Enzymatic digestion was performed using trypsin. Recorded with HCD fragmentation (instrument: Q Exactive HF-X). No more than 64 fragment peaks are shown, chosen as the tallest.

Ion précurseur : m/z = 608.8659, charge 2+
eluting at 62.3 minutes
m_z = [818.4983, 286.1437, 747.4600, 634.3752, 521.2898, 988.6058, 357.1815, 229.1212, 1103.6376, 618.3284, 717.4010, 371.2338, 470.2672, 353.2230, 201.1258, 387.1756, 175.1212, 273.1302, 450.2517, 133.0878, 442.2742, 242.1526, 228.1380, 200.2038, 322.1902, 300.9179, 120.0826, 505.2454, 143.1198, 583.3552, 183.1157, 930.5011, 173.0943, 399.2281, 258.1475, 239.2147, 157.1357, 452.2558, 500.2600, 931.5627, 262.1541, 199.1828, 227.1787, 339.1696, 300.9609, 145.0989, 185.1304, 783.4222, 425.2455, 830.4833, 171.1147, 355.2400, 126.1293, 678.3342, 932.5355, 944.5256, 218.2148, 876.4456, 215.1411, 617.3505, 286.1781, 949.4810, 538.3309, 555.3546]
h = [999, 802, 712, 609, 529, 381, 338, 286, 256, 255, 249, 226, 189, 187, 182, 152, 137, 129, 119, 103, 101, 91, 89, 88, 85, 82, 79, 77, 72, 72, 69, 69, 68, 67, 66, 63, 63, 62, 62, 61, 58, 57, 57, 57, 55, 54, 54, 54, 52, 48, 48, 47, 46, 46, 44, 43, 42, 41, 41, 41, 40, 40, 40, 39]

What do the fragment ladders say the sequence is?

Precursor m/z 608.8659 at 2+ works out to 1215.717 Da neutral mass.

y fragments, read from the C-terminus, starting with one water and one proton (19.018):
y1 175.1212: +156.1034 = R
y2 322.1902: +147.0690 = F
y3 450.2517: +128.0615 = Q
y4 521.2898: +71.0381 = A
y5 634.3752: +113.0854 = L/I
y6 747.4600: +113.0848 = L/I
y7 818.4983: +71.0383 = A
y9 988.6058: +170.1075 = a gap (could be A + V, or G + L/I, in either order)
y10 1103.6376: +115.0318 = D
From the final y ion to the whole peptide (MH+): 113.09 = L/I

b fragments, read from the N-terminus, starting with one proton (1.007):
b2 229.1212: +228.1139 = a gap (could be D + L/I, or E + V, in either order)
b3 286.1437: +57.0225 = G
b4 399.2281: +113.0844 = L/I
b5 470.2672: +71.0391 = A
b6 583.3552: +113.0880 = L/I

The spectrum matches IDGLALLAQFR, whose calculated mass is 1215.698 Da. The steps do not tell L from I, so the letters chosen there are not shown by the ladders.

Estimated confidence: 0.99
Fragment assignments:
120.08: F immonium
143.12: GL-CO internal
157.14: LA-CO internal
171.11: GL internal
175.12: y(1)
185.13: LA internal
199.18: LL-CO internal
201.13: a(2)
227.18: LL internal
229.12: b(2)
242.15: GLA internal
258.15: a(3)
286.14: b(3)
322.19: y(2)
355.24: GLAL internal
357.18: DGLA internal
371.23: a(4)
399.23: b(4)
442.27: a(5)
450.25: y(3)
452.26: b(5)-H2O
470.27: b(5)
521.29: y(4)
555.35: a(6)
583.36: b(6)
617.35: y(5)-NH3
634.38: y(5)
747.46: y(6)
818.50: y(7)
988.61: y(9)
1103.64: y(10)